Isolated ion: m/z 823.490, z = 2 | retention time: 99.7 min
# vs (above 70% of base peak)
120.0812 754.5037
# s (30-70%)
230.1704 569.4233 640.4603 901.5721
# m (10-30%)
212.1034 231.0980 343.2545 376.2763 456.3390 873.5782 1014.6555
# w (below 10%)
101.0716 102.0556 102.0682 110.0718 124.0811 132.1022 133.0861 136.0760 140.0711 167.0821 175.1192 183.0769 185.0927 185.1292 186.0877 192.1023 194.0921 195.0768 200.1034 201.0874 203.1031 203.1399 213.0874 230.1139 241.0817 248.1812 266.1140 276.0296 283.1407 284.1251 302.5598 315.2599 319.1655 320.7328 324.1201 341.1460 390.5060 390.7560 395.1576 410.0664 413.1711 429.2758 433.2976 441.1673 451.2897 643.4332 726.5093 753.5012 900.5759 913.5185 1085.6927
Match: [+229.1629]-ILLANFLAQTEAL
Estimated confidence: 0.99
Modified residues: a TMT 6/10/11-plex tag on the N-terminus; Theoretical neutral mass: 1644.9653 Da; Intensity explained: 77%; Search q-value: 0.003; Neutral mass: 1644.965 Da; Order not shown by the fragments: Q9-E11
Annotated peaks:
- 132.1022: y1
- 203.1399: y2
- 343.2545: b1
- 456.3390: b2
- 569.4233: b3
- 640.4603: b4
- 754.5037: b5
- 901.5721: b6
- 1014.6555: b7
- 1085.6927: b8
- 185.1292: y2-H2O
- 315.2599: a1
- 726.5093: a5
- 873.5782: a6
- 183.0769: EA-H2O internal
- 186.0877: AN internal
- 200.1034: AQ internal
- 201.0874: EA internal
- 203.1031: TE-CO internal
- 212.1034: QT-H2O internal
- 213.0874: TE-H2O internal
- 230.1139: QT internal
- 231.0980: TE internal
- 101.0716: immonium Q
- 102.0556: immonium E
- 120.0812: immonium F
- 230.1704: whole tag

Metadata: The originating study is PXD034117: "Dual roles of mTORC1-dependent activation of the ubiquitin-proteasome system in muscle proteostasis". This one is from Mus musculus. Recorded for this sample: material: skeletal muscle. The peptides come from proteins digested with trypsin. Analysis was carried out on Q Exactive HF.